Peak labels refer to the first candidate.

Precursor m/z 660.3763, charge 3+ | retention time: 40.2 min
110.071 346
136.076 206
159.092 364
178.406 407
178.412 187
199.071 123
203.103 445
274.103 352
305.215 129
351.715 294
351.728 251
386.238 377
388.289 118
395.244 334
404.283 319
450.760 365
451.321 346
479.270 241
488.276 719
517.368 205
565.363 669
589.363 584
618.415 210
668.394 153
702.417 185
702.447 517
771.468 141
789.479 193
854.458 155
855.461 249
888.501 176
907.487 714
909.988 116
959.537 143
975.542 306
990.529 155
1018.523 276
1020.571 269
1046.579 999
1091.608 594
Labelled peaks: 451.321 = y1 | 565.363 = y2 | 702.417 = y3 | 351.715 = y3++ | 888.501 = y4 | 959.537 = y5 | 404.283 = b1 | 517.368 = b2 | 618.415 = b3 | 907.487 = b5 | 1020.571 = b6 | 1091.608 = b7 | 110.071 = immonium H | 159.092 = immonium W | 305.215 = cleaved tag
Suggested sequence: [+304.2071]-VITC[+57.0215]EIAWHNK[+304.2071] - 0.90
Molecular formula: C77[13C]14H145N19[15N]4O23S | Monoisotopic mass: 1978.0955 Da | Intensity explained: 38% | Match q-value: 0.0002 | Protein match: Chromatin assembly factor 1 subunit B (CHAF1B, Q13112) | Residues: 3-13 | Taxon: Homo sapiens | Residues the ladder does not order: C4-E5

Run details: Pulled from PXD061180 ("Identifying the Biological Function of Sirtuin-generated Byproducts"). Organism(s): Homo sapiens. Sample details: strain: HCT116; material: cell lysate; extract: soluble fraction after 48-58 °C heat gradient; multiplexed treatments: water control, O-acetyl-ADP-ribose, ADP-ribose, nicotinamide, NAD, AMP (1 mM each). The digestion used trypsin. Peptides were fragmented with HCD and the spectra were recorded on Orbitrap Fusion Lumos.